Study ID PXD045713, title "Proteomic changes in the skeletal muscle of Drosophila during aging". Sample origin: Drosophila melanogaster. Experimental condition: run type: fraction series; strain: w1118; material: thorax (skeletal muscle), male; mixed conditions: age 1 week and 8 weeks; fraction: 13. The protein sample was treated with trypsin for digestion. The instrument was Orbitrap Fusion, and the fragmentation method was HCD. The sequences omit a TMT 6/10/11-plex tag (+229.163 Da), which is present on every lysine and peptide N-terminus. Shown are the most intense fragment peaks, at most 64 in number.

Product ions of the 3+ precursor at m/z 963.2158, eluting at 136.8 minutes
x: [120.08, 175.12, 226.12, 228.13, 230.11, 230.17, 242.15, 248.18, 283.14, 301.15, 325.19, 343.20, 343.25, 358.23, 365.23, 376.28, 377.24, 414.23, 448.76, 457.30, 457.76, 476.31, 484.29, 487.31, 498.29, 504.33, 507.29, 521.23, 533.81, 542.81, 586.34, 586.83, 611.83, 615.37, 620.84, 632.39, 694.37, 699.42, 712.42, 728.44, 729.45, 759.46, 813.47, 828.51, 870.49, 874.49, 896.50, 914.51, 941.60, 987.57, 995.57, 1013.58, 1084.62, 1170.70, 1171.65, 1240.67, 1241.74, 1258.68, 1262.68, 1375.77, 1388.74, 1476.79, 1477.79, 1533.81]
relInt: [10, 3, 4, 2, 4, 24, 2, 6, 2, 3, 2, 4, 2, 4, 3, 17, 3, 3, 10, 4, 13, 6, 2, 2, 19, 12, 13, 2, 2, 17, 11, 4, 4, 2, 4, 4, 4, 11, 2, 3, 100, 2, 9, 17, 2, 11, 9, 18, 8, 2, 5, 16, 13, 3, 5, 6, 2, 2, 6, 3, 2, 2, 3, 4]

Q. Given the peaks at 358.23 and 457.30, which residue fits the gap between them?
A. Measured gap 99.07 versus residue mass 99.07: a match to valine (V).

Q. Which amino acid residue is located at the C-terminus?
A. It is lysine (K).

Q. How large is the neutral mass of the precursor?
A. The m/z less the proton mass (1.00728), all multiplied by 3, is 2886.626 Da.

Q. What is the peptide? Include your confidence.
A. QVEINTVASSFAGIATQLVPQQK
Confidence: near certain

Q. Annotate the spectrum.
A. 120.08 is immonium F, 226.12 is int. PQ, 228.13 is int. IN, 230.11 is int. TQ, 230.17 is intact tag, 242.15 is int. QL, 283.14 is int. ATQ-H2O, 301.15 is int. ATQ, 325.19 is int. VPQ, 343.20 is int. TQL, 358.23 is b1, 365.23 is y4 2+, 376.28 is y1, 414.23 is int. IATQ, 457.30 is b2, 487.31 is y2-NH3, 504.33 is y2, 586.34 is b3, 615.37 is y3-NH3, 632.39 is y3, 699.42 is b4, 712.42 is y4-NH3, 729.45 is y4, 813.47 is b5, 828.51 is y5, 896.50 is b6-H2O, 914.51 is b6, 941.60 is y6, 987.57 is y17 2+, 995.57 is b7-H2O, 1013.58 is b7, 1084.62 is b8, 1170.70 is y8, 1171.65 is b9, 1240.67 is b10-H2O, 1241.74 is y9, 1258.68 is b10, 1476.79 is b12, 1477.79 is b12 isotope, 1533.81 is b13

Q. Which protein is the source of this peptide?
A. Glutathione synthetase (A3FP35), residues 147 to 169.

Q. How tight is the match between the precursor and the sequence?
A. The theoretical value, m/z 963.2146, yields a relative error of +1.2 ppm.

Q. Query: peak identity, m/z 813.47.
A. The m/z 813.47 peak is b5, meaning the first 5 residues (QVEIN), charge 1+.